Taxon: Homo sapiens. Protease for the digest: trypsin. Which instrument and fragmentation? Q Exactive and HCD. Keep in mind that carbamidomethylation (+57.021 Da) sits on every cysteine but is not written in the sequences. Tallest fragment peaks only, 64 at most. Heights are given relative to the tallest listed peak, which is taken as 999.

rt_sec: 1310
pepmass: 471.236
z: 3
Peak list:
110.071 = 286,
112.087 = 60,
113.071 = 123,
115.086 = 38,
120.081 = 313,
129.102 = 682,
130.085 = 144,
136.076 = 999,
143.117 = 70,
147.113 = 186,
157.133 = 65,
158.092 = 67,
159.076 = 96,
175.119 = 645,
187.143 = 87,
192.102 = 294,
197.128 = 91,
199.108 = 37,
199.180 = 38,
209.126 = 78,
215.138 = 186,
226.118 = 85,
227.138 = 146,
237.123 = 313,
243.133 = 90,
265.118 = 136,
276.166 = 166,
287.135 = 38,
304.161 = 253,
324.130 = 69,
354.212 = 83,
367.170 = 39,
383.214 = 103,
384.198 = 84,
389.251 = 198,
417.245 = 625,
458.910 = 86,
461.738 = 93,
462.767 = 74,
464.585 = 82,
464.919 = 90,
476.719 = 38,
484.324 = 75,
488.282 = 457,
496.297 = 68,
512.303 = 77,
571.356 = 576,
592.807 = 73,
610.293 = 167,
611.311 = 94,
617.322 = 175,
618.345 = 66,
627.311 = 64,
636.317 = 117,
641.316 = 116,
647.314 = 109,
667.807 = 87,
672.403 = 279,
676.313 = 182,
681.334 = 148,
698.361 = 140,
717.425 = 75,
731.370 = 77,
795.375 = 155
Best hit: (+26.02)-NSRPEANEALER, probability 85%
Mods: an acetaldehyde adduct on the N-terminus
Calculated monoisotopic mass: 1410.6852 Da
Explained intensity: 32%
Peak annotations: 175.119 -> y1 | 417.245 -> y3 | 488.282 -> y4 | 304.161 -> y2 | 617.322 -> y5 | 610.293 -> b5 | 795.375 -> b7 | 681.334 -> b6 | 113.071 -> a1 | 636.317 -> y11 2+ | 384.198 -> b3 | 209.126 -> y3 2+ | 731.370 -> y6 | 592.807 -> y10 2+ | 158.092 -> y1-NH3 | 627.311 -> y11-H2O 2+ | 112.087 -> imm. R-NH3 | 367.170 -> b3-NH3 | 287.135 -> y2-NH3